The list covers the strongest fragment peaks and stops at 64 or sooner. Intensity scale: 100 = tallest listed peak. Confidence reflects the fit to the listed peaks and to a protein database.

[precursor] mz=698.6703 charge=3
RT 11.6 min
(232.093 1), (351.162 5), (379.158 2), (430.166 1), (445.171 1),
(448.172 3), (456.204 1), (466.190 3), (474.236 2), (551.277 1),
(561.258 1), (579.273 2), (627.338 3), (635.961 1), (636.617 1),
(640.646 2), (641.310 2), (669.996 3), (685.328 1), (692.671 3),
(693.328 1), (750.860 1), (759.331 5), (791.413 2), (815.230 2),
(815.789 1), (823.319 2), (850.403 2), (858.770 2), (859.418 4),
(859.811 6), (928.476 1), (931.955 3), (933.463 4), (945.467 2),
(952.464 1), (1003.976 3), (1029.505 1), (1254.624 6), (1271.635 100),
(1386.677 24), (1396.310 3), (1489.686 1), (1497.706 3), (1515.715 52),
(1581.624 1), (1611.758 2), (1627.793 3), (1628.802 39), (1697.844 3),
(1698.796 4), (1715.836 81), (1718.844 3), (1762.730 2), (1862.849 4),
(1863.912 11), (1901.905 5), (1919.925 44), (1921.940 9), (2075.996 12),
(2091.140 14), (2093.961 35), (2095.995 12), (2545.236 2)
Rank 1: SSGFSLEDPQTHSNRIYR (confidence 90%)
Mods: none
Molecular formula: C89H136N28O31
Error: -1.7 ppm
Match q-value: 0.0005
Source protein: Heat shock protein HSP 90-beta (Hsp90ab1, P11499)
Protein positions: 665-682
Species: Mus musculus
Precursor neutral mass: 2092.989 Da
Residues the ladder does not order: D8-R18
Annotation:
mz,ion
232.093,b3
351.162,a4
379.158,b4
466.190,b5
551.277,a6
561.258,b6-H2O
579.273,b6
640.646,y16+++
685.328,y11-NH3++
791.413,y6-NH3
928.476,y7-NH3
931.955,y15++
1003.976,y17++
1029.505,y8-NH3
1254.624,y10-NH3
1386.677,y11
1497.706,y12-H2O
1515.715,y12
1628.802,y13
1698.796,y14-NH3
1715.836,y14
1901.905,y16-H2O
1919.925,y16

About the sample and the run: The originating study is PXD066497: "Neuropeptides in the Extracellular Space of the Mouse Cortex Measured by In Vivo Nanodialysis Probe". The sample analysed here came from Mus musculus. The experiment did not involve protease digestion of the sample. Source instrument: timsTOF Pro.